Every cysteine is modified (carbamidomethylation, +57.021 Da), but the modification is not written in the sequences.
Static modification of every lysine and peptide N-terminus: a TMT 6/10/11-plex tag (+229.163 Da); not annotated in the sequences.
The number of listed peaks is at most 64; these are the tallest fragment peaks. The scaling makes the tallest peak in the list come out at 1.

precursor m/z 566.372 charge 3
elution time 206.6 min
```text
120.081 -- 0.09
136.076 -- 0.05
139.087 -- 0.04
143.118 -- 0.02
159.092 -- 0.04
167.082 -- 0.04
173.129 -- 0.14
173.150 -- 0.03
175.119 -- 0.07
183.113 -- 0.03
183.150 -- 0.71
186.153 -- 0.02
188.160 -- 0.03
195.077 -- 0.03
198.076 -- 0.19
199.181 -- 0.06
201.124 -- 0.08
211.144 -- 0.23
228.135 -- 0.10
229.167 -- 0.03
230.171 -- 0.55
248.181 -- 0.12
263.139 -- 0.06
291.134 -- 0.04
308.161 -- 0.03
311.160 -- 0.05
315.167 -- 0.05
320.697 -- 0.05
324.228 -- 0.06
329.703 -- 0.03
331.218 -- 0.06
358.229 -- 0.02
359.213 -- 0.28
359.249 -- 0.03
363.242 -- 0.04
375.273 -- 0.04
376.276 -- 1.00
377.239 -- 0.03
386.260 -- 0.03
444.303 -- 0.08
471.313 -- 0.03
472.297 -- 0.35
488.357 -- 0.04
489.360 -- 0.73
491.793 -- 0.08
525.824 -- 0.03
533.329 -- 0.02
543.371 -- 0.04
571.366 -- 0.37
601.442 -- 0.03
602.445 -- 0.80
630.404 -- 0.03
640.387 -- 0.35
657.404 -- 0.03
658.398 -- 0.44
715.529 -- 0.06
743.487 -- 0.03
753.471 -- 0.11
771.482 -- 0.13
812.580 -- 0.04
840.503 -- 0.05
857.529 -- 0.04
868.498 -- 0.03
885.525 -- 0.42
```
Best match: EIVSLNPILIK
Confidence: 0.99
Next best: none in contention
Mods: only the fixed ones
Formula: C74[13C]8H143N15[15N]2O20
Explained intensity: 82%
Bonds covered: 10 of 10
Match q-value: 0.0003
From protein: N-acetylneuraminic acid synthase (NEUB, R1BLY5)
Organism: Emiliania huxleyi
Observed mass: 1696.094 Da
Assignments: 173.129 -> int. SL-CO, 183.113 -> int. SL-H2O, 183.150 -> int. PI-CO, 201.124 -> int. SL, 211.144 -> int. PI, 228.135 -> int. LN, 230.171 -> whole tag, 315.167 -> int. SLN, 324.228 -> int. PIL, 331.218 -> a1, 359.213 -> b1, 359.249 -> y1-NH3, 376.276 -> y1, 444.303 -> a2, 472.297 -> b2, 489.360 -> y2, 543.371 -> a3, 571.366 -> b3, 602.445 -> y3, 630.404 -> a4, 640.387 -> b4-H2O, 658.398 -> b4, 715.529 -> y4, 743.487 -> a5, 753.471 -> b5-H2O, 771.482 -> b5, 812.580 -> y5, 857.529 -> a6, 868.498 -> b6-NH3, 885.525 -> b6

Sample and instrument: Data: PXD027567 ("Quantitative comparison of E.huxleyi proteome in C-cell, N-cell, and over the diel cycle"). The sample was prepared from Emiliania huxleyi. Enzyme used for proteolysis: trypsin. Setup: Q Exactive HF, HCD.